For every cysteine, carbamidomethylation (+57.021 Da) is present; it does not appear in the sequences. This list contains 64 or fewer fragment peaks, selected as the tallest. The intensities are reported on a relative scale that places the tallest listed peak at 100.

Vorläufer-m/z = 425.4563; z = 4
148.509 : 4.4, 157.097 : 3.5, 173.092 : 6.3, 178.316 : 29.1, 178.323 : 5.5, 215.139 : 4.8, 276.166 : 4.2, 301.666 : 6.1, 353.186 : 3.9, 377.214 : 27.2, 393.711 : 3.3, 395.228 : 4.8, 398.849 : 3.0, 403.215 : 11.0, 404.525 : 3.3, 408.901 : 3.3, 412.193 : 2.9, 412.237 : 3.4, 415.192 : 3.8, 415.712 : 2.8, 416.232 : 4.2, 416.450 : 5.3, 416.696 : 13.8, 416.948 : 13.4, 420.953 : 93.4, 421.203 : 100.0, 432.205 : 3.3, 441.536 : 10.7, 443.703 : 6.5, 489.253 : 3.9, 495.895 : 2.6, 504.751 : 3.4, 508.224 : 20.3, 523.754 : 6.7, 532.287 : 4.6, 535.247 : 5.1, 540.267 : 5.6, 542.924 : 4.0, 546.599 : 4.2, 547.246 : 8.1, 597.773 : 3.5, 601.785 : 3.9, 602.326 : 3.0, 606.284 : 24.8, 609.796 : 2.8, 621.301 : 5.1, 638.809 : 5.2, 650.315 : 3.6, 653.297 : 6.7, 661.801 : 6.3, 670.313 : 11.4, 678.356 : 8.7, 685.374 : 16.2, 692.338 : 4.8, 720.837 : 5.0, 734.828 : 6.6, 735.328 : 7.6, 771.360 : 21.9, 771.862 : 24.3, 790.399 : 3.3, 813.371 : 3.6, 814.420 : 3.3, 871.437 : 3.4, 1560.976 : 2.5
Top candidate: LTYHCHGEVPQTTR (99%)
Mass error: +1.0 ppm | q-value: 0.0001
Fragment assignments: 215.139 [b2] | 276.166 [y2] | 301.666 [y5^2] | 377.214 [y3] | 395.228 [c3] | 398.849 [b10^3] | 404.525 [c10^3] | 415.192 [c6^2] | 420.953 [prec-H2O^4] | 421.203 [prec-NH3^4] | 441.536 [b11^3] | 443.703 [c7^2] | 489.253 [z4] | 504.751 [z9^2] | 508.224 [c8^2] | 532.287 [c4] | 597.773 [b10^2] | 602.326 [y5] | 606.284 [c10^2] | 653.297 [z11^2] | 661.801 [b11^2] | 670.313 [c11^2] | 685.374 [z6] | 720.837 [c12^2] | 734.828 [z12^2] | 735.328 [z12^2 iso1] | 771.360 [c13^2] | 771.862 [c13^2 iso1] | 814.420 [z7] | 871.437 [z8]

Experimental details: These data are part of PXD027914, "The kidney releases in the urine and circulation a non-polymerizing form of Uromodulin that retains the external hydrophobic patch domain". Sample details: organism: Homo sapiens; method: Orbitrap Fusion Lumos, trypsin digest, EThcD. Cleaved with trypsin. The technique used to fragment the peptides was EThcD.